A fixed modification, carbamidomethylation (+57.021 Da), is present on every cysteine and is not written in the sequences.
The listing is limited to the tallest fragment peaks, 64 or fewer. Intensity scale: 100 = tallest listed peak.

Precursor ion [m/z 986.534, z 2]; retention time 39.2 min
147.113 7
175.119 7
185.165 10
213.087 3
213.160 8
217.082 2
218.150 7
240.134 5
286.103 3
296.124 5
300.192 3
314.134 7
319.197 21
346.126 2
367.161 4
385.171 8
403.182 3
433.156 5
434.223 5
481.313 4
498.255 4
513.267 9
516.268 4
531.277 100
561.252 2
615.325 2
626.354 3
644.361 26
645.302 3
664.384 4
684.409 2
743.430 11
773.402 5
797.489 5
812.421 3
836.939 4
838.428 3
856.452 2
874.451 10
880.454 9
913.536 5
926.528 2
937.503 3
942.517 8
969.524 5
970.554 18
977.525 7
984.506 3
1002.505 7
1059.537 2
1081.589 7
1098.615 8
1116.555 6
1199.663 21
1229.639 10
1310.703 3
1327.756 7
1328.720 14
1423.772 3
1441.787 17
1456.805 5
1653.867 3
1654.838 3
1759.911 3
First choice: VLSSEEKTQGGIVLPDTAK
Reliability: near certain
Other possibilities: n/a
Mods: none
Matched intensity: 84%
Backbone bonds with an ion: 16 of 18
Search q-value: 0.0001
Measured neutral mass: 1971.053 Da
Residues the ladder does not order: V1-L2, S4-E5
Matched peaks:
147.113 7 y(1)
175.119 7 ?
185.165 10 a(2)
213.087 3 int(PD)
213.160 8 b(2)
217.082 2 int(SE)
218.150 7 y(2)
240.134 5 ?
286.103 3 ?
296.124 5 int(PDT-H2O)
300.192 3 b(3)
314.134 7 int(PDT)
319.197 21 y(3)
346.126 2 int(SEE)
367.161 4 ?
385.171 8 int(PDTA)
403.182 3 ?
433.156 5 int(SSEE)
434.223 5 y(4)
481.313 4 ?
498.255 4 b(5)-H2O
513.267 9 y(5)-H2O
516.268 4 b(5)
531.277 100 y(5)
561.252 2 ?
615.325 2 b(12)++
626.354 3 y(6)-H2O
644.361 26 y(6)
645.302 3 b(6)
664.384 4 y(13)++
684.409 2 ?
743.430 11 y(7)
773.402 5 b(7)
797.489 5 ?
812.421 3 ?
836.939 4 y(16)++
838.428 3 ?
856.452 2 ?
874.451 10 b(8)
880.454 9 y(17)++
913.536 5 y(9)
926.528 2 ?
937.503 3 ?
942.517 8 ?
969.524 5 ?
970.554 18 y(10)
977.525 7 prec-H2O++
984.506 3 b(9)-H2O
1002.505 7 b(9)
1059.537 2 b(10)
1081.589 7 y(11)-NH3
1098.615 8 y(11)
1116.555 6 b(11)
1199.663 21 y(12)
1229.639 10 b(12)
1310.703 3 b(13)-H2O
1327.756 7 y(13)
1328.720 14 ?
1423.772 3 b(14)-H2O
1441.787 17 b(14)
1456.805 5 y(14)
1653.867 3 b(16)
1654.838 3 ?
1759.911 3 y(17)

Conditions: Species of origin: Moorella thermoacetica ATCC 39073. Experimental condition: strain: ATCC 39073; material: spores; treatment: sporulation at 55 °C; medium: meat liver agar; extract: total spore protein extract. The protease here was trypsin. Instrument and fragmentation method: Exactive Plus, HCD.